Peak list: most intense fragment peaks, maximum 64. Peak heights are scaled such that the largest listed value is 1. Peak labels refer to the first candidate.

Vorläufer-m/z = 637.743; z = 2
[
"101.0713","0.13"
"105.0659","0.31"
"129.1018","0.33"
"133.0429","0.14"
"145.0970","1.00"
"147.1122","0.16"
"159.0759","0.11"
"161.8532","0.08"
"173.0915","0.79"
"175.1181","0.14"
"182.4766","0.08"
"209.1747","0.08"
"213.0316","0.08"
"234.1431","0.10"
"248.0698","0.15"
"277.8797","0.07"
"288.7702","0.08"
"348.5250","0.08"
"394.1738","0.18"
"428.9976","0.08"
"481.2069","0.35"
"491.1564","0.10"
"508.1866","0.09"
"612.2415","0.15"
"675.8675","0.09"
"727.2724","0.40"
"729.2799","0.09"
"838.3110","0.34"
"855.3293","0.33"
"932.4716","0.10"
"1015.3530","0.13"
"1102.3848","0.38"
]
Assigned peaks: 101.0713 imm. Q, 129.1018 y1-H2O, 133.0429 imm. C(cam), 145.0970 a2, 147.1122 y1, 159.0759 internal AS, 173.0915 b2, 234.1431 y2, 248.0698 internal SC[Carbamidomethyl], 394.1738 y3, 481.2069 y4, 491.1564 internal SC[Carbamidomethyl]QD, 508.1866 y8++, 612.2415 y5, 727.2724 y6, 838.3110 y7-NH3, 855.3293 y7, 1015.3530 y8, 1102.3848 y9
Candidate: TASC[Carbamidomethyl]QDMSC[Carbamidomethyl]SK, probability 99%
Formula: C46H79N15O21S3; Calculated monoisotopic mass: 1273.4737 Da; Bonds covered: 9 of 10; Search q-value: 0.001; Species: Homo sapiens; Observed mass: 1273.471 Da; Termini: one end was not made by the enzyme; Order not fixed by the main ion series: T1-A2

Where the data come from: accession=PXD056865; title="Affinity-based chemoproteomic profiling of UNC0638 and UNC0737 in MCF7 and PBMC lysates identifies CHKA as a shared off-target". Species: Homo sapiens. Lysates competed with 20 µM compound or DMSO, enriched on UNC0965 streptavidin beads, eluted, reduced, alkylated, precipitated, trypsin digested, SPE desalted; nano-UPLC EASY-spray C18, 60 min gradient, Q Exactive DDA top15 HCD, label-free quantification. Conditions of this sample: strain: peripheral blood mononuclear cells; material: whole cell lysate; extract: affinity pull-down on immobilised UNC0965 (biotinylated UNC0638). Proteins were digested with trypsin. MS instrument: Q Exactive. The peak lists were processed by MaxQuant, which moves fragments of known charge to their 1+ m/z.